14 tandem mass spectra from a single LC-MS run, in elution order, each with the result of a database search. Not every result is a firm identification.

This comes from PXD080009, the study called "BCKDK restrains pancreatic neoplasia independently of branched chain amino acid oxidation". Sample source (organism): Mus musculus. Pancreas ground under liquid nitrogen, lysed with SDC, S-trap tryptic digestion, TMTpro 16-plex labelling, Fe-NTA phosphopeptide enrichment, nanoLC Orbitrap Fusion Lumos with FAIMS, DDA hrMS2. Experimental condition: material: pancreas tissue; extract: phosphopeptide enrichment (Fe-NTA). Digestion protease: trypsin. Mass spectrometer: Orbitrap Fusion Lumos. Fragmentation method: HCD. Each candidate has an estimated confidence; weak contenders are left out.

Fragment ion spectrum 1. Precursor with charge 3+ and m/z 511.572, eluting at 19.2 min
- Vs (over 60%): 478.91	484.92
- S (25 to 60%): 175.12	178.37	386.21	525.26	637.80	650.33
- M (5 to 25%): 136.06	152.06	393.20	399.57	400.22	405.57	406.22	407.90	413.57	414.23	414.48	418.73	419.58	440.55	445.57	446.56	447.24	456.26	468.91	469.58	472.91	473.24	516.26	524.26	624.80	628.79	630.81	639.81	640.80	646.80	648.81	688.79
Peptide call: (+304.21)-SEESRSS(+79.97)PNR, 75%; alternatively (+304.21)-SEESRS(+79.97)SPNR, 15%
These differ only in where the modification sits.
Peak annotations (top candidate): y1 at 175.12; y3 at 386.21; y7-H3PO4++ at 393.20; b5++ at 447.24; prec-H3PO4+++ at 478.91; b7-H3PO4++ at 525.26; b9-H3PO4++ at 630.81; b3 at 650.33

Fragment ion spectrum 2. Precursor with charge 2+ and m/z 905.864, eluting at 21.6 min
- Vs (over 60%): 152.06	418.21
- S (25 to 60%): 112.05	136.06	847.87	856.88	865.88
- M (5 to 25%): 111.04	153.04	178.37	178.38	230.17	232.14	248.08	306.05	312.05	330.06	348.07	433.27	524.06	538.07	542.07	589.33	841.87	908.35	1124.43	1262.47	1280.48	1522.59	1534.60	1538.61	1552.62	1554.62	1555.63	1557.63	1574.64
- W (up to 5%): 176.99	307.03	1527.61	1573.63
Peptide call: (+304.21)-QSS(+79.97)SEQC(+57.02)SDGEGR, 65%; alternatively (+304.21)-QS(+79.97)SSEQC(+57.02)SDGEGR, 30%
These differ only in where the modification sits.
Peak annotations (top candidate): y2 at 232.14; y4 at 418.21; b1 at 433.27; b3-H3PO4 at 589.33; prec-H3PO4++ at 856.88; y8 at 908.35; y10 at 1124.43; y12-H3PO4 at 1280.48

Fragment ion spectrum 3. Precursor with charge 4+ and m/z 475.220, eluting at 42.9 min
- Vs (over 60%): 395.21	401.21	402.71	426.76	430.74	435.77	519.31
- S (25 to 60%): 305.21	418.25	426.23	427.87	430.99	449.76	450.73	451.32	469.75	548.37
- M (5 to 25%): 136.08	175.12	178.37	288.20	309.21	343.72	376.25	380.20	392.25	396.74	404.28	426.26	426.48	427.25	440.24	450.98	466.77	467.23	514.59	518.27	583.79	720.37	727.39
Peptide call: (+304.21)-VDGPRS(+79.97)PSYGRS(+79.97)R, 60%; alternatively (+304.21)-VDGPRS(+79.97)PS(+79.97)YGRSR, 25%
These differ only in where the modification sits.
Peak annotations (top candidate): imm(Y) at 136.08; y1 at 175.12; whole tag at 305.21; y7-H3PO4++ at 402.71; b1 at 404.28; b6-H3PO4++ at 449.76; prec-H3PO4++++ at 450.73; prec-H3PO4++++ iso1 at 450.98; b2 at 519.31

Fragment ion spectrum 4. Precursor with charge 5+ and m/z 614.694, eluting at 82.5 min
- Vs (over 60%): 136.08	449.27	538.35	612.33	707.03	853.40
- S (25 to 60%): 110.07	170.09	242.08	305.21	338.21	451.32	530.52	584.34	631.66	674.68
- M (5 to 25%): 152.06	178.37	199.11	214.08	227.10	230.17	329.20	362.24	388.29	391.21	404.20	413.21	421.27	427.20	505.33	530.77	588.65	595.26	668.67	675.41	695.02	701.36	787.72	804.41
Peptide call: (+304.21)-GSYGS(+79.97)DPEEEEYRQQLAAHSK(+304.21), 98%
Calculated monoisotopic mass: 3068.4374 Da
Stretches of unproven order: G4-D6, E10-A18
Peak annotations: imm(H) at 110.07; imm(Y) at 136.08; int(PE-CO) at 199.11; int(PE) at 227.10; whole tag at 305.21; y3-H2O++ at 329.20; y3++ at 338.21; b1 at 362.24; a2 at 421.27; b2 at 449.27; y1 at 451.32; y2 at 538.35; a3 at 584.34; y12+++ at 588.65; b3 at 612.33; y13+++ at 631.66; y14+++ at 674.68; y3 at 675.41; y15+++ at 707.03; b6-H3PO4 at 853.40

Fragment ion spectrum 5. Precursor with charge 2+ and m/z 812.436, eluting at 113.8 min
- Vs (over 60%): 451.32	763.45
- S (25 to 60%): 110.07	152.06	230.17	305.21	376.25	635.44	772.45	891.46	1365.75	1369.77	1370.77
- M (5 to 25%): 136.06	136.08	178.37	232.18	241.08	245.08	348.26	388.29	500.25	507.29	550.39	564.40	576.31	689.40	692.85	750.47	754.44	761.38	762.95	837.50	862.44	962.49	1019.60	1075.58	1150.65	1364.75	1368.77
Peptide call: (+304.21)-AMS(+79.97)LSDALK(+304.21), 99%
Calculated monoisotopic mass: 1622.8600 Da
Stretches of unproven order: S3-L4
Peak annotations: whole tag at 305.21; a1 at 348.26; b1 at 376.25; y1 at 451.32; b2 at 507.29; y2 at 564.40; b3-H3PO4 at 576.31; y3 at 635.44; b4-H3PO4 at 689.40; y4 at 750.47; prec-H3PO4++ at 763.45; y5 at 837.50; b6-H3PO4 at 891.46; b7-H3PO4 at 962.49; y7-H3PO4 at 1019.60; b8-H3PO4 at 1075.58; y8-H3PO4 at 1150.65

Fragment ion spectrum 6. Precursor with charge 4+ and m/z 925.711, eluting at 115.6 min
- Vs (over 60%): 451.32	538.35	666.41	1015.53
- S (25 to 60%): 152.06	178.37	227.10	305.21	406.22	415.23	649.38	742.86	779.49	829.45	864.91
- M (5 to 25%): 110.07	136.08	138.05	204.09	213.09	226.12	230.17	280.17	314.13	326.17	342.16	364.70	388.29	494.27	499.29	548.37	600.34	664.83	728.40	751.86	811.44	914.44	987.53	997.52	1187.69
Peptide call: (+304.21)-GHTQTWPDTSSPEVMQTQVES(+79.97)PLLQSK(+304.21), 90%; alternatively (+304.21)-GHTQTWPDTSSPEVMQT(+79.97)QVESPLLQSK(+304.21), 5%
These differ only in where the modification sits.
Calculated monoisotopic mass: 3698.8148 Da
Stretches of unproven order: G1-H2, P7-T9, P12-E13, M15-L23
Peak annotations (top candidate): imm(H) at 110.07; int(PD) at 213.09; int(PE) at 227.10; whole tag at 305.21; int(PDT) at 314.13; int(PEV) at 326.17; b4++ at 364.70; b5-H2O++ at 406.22; b5++ at 415.23; y1 at 451.32; b2 at 499.29; y2 at 538.35; b3 at 600.34; y3-NH3 at 649.38; b9++ at 664.83; y3 at 666.41; b4 at 728.40; b11-H2O++ at 742.86; b11++ at 751.86; y4 at 779.49; b5-H2O at 811.44; b5 at 829.45; b13++ at 864.91; b14++ at 914.44; a6 at 987.53; b6-H2O at 997.52; b6 at 1015.53; y8-H3PO4 at 1187.69

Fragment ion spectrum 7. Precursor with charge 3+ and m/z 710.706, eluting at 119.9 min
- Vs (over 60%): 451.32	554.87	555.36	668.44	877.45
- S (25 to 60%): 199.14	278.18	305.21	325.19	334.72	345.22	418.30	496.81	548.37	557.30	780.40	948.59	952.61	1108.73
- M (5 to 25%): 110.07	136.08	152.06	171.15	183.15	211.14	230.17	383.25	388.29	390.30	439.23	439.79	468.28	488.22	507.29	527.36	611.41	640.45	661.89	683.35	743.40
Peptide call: (+304.21)-IHLPLNYPPGS(+79.97)PDLGR, 99%
Calculated monoisotopic mass: 2129.0995 Da
Stretches of unproven order: P8-S11, P12-D13, L14-R16
Peak annotations: imm(H) at 110.07; imm(Y) at 136.08; int(LP-CO) at 183.15; int(LP) at 211.14; b2++ at 278.18; whole tag at 305.21; int(PLN) at 325.19; b3++ at 334.72; y3 at 345.22; b4++ at 383.25; a1 at 390.30; b1 at 418.30; y9-H3PO4++ at 439.23; b5++ at 439.79; y9++ at 488.22; b6++ at 496.81; a2 at 527.36; b2 at 555.36; y5 at 557.30; a3 at 640.45; b3 at 668.44; y7-H3PO4 at 683.35; y8-H3PO4 at 780.40; y9-H3PO4 at 877.45

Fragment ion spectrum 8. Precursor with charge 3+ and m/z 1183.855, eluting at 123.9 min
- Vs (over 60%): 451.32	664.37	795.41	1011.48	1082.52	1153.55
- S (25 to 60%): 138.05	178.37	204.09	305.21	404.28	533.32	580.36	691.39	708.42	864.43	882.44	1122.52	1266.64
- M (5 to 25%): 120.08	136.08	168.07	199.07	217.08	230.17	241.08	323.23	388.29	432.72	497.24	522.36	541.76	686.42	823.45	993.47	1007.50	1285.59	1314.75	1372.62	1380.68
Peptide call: (+304.21)-VEMMSEAALNGNGEDLNSYDS(+79.97)DDQEK(+304.21), 99%
Calculated monoisotopic mass: 3548.5457 Da
Stretches of unproven order: G11-D22
Peak annotations: imm(Y) at 136.08; int(SE-H2O) at 199.07; int(SE) at 217.08; whole tag at 305.21; b1 at 404.28; y1 at 451.32; b2 at 533.32; y2 at 580.36; b3 at 664.37; y3-NH3 at 691.39; y3 at 708.42; b4 at 795.41; y4 at 823.45; b5-H2O at 864.43; b5 at 882.44; b6-H2O at 993.47; y6-H3PO4 at 1007.50; b6 at 1011.48; b7 at 1082.52; y7-H3PO4 at 1122.52; b8 at 1153.55; b9 at 1266.64; y8-H3PO4 at 1285.59; y9-H3PO4 at 1372.62; b10 at 1380.68

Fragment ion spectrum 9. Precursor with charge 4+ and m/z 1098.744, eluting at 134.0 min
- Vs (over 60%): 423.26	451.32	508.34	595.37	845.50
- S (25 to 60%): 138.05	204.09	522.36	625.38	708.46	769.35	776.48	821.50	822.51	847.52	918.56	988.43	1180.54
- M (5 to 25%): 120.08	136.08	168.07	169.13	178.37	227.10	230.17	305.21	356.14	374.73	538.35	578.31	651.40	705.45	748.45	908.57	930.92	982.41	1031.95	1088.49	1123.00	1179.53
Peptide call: (+304.21)-SADEC(+57.02)DGGSTPRPPEDSLS(+79.97)GDSDVDTAS(+79.97)TISLLSGK(+304.21), 15%; alternatively (+304.21)-SADEC(+57.02)DGGSTPRPPEDSLSGDS(+79.97)DVDTAS(+79.97)TISLLSGK(+304.21), 15%; alternatively (+304.21)-SADEC(+57.02)DGGSTPRPPEDSLS(+79.97)GDS(+79.97)DVDTASTISLLSGK(+304.21), 10%; alternatively (+304.21)-SADEC(+57.02)DGGSTPRPPEDSLS(+79.97)GDSDVDTAST(+79.97)ISLLSGK(+304.21), 10%; alternatively anything else, 50%
These differ only in where the modification sits.
Peak annotations (top candidate): whole tag at 305.21; y1 at 451.32; y2 at 508.34; b3 at 578.31; y3 at 595.37; y4 at 708.46; b12++ at 769.35; y6 at 908.57; b15++ at 930.92; b6 at 982.41; b16++ at 988.43; b17++ at 1031.95; b18++ at 1088.49; b19-H3PO4++ at 1123.00

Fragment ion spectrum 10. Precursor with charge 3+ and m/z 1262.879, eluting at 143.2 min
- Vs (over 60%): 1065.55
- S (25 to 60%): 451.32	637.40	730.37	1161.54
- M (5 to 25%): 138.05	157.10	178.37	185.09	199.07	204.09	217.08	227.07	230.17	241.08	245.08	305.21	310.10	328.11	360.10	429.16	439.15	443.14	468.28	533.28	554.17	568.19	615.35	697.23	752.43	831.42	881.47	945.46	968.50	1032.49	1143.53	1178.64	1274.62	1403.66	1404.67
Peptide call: (+304.21)-YFDTNSEIEEES(+79.97)EEDEDYIPSEDWK(+304.21), 80%; alternatively (+304.21)-YFDTNSEIEEESEEDEDY(+79.97)IPSEDWK(+304.21), 15%
These differ only in where the modification sits.
Peak annotations (top candidate): int(PS-CO) at 157.10; int(PS) at 185.09; int(DT-H2O) at 199.07; int(DT) at 217.08; int(ED-H2O) at 227.07; int(ED) at 245.08; whole tag at 305.21; int(DED) at 360.10; int(PSED) at 429.16; y1 at 451.32; b1 at 468.28; y6++ at 533.28; b2 at 615.35; y2 at 637.40; b3 at 730.37; y3 at 752.43; b4 at 831.42; y4 at 881.47; b5 at 945.46; y5 at 968.50; b6 at 1032.49; y6 at 1065.55; b7-H2O at 1143.53; b7 at 1161.54; y7 at 1178.64; b8 at 1274.62; b9 at 1403.66; b9 iso1 at 1404.67

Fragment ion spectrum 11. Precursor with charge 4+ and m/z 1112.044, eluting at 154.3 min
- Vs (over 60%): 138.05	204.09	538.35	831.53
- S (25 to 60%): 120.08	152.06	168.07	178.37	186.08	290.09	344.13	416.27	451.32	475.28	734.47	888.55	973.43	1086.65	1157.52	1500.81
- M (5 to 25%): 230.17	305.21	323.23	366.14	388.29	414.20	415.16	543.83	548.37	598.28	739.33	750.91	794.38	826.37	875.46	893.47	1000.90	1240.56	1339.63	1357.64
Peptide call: (+304.21)-TS(+79.97)PSSFPSPSTQPPGPSWTATFDTVPMDAPTGPPVSK(+304.21), 85%; alternatively anything else, 15%
Calculated monoisotopic mass: 4444.1471 Da
Stretches of unproven order: T1-V25, P26-A29, P30-T31, P34-V35
Peak annotations: imm(F) at 120.08; whole tag at 305.21; int(PMD) at 344.13; int(PSTQ) at 414.20; int(PMDA) at 415.16; y5++ at 416.27; y1 at 451.32; b2-H3PO4 at 475.28; y2 at 538.35; y8++ at 543.83; int(PSPSTQ) at 598.28; y4 at 734.47; b4-H2O at 739.33; y12++ at 750.91; b5-H2O at 826.37; y5 at 831.53; y6 at 888.55; b6-H3PO4 at 893.47; b6-H2O at 973.43; y8 at 1086.65; b8-H2O at 1157.52; y12 at 1500.81

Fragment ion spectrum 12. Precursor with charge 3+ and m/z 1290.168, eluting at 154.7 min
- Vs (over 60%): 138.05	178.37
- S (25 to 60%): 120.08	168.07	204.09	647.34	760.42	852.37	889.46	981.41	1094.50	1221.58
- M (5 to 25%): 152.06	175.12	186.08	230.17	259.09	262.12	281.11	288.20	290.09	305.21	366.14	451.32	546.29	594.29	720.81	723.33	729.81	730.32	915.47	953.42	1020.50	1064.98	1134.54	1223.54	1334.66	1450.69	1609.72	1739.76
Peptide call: (+304.21)-C(+57.02)EEEELES(+79.97)DS(+79.97)DDEVEC(+57.02)DLSNMEITEELR, 99%
Calculated monoisotopic mass: 3867.4783 Da
Stretches of unproven order: C1-E2, S8-E15, C16-D17
Peak annotations: y1 at 175.12; int(EE) at 259.09; y2 at 288.20; whole tag at 305.21; y4 at 546.29; b2 at 594.29; y5 at 647.34; b3 at 723.33; y6 at 760.42; b4 at 852.37; y7 at 889.46; a5 at 953.42; b5 at 981.41; y8 at 1020.50; b6 at 1094.50; y9 at 1134.54; y10 at 1221.58; b7 at 1223.54; y11 at 1334.66; y13 at 1609.72

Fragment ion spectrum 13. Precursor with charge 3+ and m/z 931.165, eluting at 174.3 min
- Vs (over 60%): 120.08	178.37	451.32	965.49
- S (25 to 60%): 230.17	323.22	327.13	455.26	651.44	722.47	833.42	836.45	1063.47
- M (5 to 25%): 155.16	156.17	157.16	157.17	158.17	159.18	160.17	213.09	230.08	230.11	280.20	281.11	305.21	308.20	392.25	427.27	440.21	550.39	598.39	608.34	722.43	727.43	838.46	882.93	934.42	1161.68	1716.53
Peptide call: (+304.21)-SFS(+79.97)LDEPPLFIPDNIATVK(+304.21), 98%
Calculated monoisotopic mass: 2790.4742 Da
Stretches of unproven order: F2-D5, P7-I11, P12-I15
Peak annotations: imm(F) at 120.08; int(PD) at 213.09; int(DN) at 230.08; whole tag at 305.21; int(PPL) at 308.20; int(PDN) at 327.13; b1 at 392.25; int(IPDN) at 440.21; y1 at 451.32; int(PPLF) at 455.26; y2 at 550.39; b3-H3PO4 at 608.34; y3 at 651.44; y4 at 722.47; b5-H3PO4 at 836.45; b5 at 934.42; b6-H3PO4 at 965.49; b6 at 1063.47; y8 at 1161.68

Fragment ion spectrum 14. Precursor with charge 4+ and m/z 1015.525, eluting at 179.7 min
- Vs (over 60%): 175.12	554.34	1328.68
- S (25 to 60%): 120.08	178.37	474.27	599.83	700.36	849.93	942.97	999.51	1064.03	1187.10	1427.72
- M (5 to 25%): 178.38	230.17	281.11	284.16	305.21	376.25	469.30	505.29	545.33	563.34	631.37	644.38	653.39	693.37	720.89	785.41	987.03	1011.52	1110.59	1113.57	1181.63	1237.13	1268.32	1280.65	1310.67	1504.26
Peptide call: (+304.21)-AEK(+304.21)TS(+79.97)PTPSVFVELGEEELEAVTARPEAVER, 85%; alternatively (+304.21)-AEK(+304.21)TSPT(+79.97)PSVFVELGEEELEAVTARPEAVER, 10%; alternatively (+304.21)-AEK(+304.21)T(+79.97)SPTPSVFVELGEEELEAVTARPEAVER, 5%
These differ only in where the modification sits.
Calculated monoisotopic mass: 4058.0746 Da
Stretches of unproven order: T4-S5, P6-T7, P8-V10, G15-E16, L19-E20, A21-R25, P26-E27, A28-E30
Peak annotations (top candidate): imm(F) at 120.08; y1 at 175.12; int(PSV) at 284.16; whole tag at 305.21; b1 at 376.25; b3++ at 469.30; y4 at 474.27; b2 at 505.29; b5-H3PO4++ at 554.34; y11++ at 599.83; b7-H3PO4++ at 653.39; b7-H2O++ at 693.37; y6 at 700.36; y13++ at 720.89; y14++ at 785.41; y15++ at 849.93; y17++ at 942.97; y18++ at 999.51; y9-NH3 at 1011.52; y19++ at 1064.03; y10-NH3 at 1110.59; y20++ at 1113.57; y11-NH3 at 1181.63; y21++ at 1187.10; b17-NH3++ at 1237.13; y12-NH3 at 1310.67; y24++ at 1328.68; y26++ at 1427.72